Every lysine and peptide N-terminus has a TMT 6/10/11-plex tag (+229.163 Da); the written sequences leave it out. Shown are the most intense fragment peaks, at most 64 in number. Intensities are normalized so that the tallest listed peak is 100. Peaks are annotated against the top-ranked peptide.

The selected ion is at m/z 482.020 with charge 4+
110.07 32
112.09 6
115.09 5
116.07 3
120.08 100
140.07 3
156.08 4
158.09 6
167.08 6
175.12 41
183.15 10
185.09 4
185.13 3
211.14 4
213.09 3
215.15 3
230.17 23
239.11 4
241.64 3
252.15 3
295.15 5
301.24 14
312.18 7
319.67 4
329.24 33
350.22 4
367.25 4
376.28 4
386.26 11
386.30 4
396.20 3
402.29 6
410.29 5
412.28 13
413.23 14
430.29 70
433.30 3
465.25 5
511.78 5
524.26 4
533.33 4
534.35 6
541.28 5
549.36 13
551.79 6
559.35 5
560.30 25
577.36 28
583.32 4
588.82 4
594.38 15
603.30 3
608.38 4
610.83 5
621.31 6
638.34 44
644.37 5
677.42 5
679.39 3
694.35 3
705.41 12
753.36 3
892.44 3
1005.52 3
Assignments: {"175.12": "y1+ +R", "312.18": "y2+ +H", "413.23": "y3+ +T", "541.28": "y4+ +Q", "638.34": "y5+ +P", "319.67": "y5++", "753.36": "y6+ +D", "511.78": "y8++ +LR", "560.30": "y9++ +P", "610.83": "y10++ +T", "329.24": "b1+ +V", "430.29": "b2+ +T", "577.36": "b3+ +F", "705.41": "b4+ +Q", "644.37": "b9++", "158.09": "y1-NH3+", "295.15": "y2-NH3+", "396.20": "y3-NH3+", "524.26": "y4-NH3+", "621.31": "y5-NH3+", "892.44": "y7-NH3+", "1005.52": "y8-NH3+", "551.79": "y9-NH3++", "412.28": "b2-H2O+", "559.35": "b3-H2O+", "301.24": "a1+", "402.29": "a2+", "549.36": "a3+", "677.42": "a4+", "183.15": "int(PL-CO)", "185.09": "int(DP-CO)", "211.14": "int(PL)", "213.09": "int(DP)", "239.11": "int(TH)", "367.25": "int(PLR)", "110.07": "immonium H", "112.09": "immonium R-NH3", "120.08": "immonium F", "230.17": "intact tag"}
Peptide call: VTFQTPLRDPQTHR (near certain, 99%)
Elemental formula: C82[13C]4H138N25[15N]O24
Calculated monoisotopic mass: 1924.0482 Da
Intensity explained: 83%
Backbone bonds with an ion: 12 of 13
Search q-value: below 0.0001
From protein: Transforming acidic coiled-coil-containing protein 3 (TACC3, Q9Y6A5)
Location: 55-68
Precursor neutral mass: 1924.051 Da

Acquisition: Organism(s): Homo sapiens. Conditions of this sample: strain: HUDEP2; material: cells; mixed conditions: wild type and HBB knockout. Peptides were produced with trypsin as the protease. MS instrument: LTQ Orbitrap | fragmentation: HCD.